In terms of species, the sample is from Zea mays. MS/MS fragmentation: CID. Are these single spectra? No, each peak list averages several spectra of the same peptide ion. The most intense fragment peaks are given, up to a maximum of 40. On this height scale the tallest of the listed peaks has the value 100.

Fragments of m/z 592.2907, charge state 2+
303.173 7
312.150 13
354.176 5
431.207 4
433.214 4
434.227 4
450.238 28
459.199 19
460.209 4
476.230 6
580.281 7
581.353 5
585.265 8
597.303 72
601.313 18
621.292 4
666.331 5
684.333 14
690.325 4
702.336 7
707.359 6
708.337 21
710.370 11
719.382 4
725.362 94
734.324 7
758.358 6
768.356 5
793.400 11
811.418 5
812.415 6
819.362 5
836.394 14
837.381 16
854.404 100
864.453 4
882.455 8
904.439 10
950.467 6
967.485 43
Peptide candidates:
1. DTLEQFFQR, 0.99
Theoretical neutral mass: 1182.5669 Da | Share of listed intensity explained: 74% | Backbone bonds with an ion: 6 of 8 | Organism: Zea mays | Residues whose order the peaks leave open: D1-T2, Q8-R9
Identified fragments: y2 303.173; b3-H2O 312.150; a4 431.207; y3-NH3 433.214; y3 450.238; b4 459.199; b4 isotope 460.209; y4-NH3 580.281; y4 597.303; y5-NH3 708.337; y5 725.362; b6 734.324; y6-H2O 836.394; y6-NH3 837.381; y6 854.404; y7-NH3 950.467; y7 967.485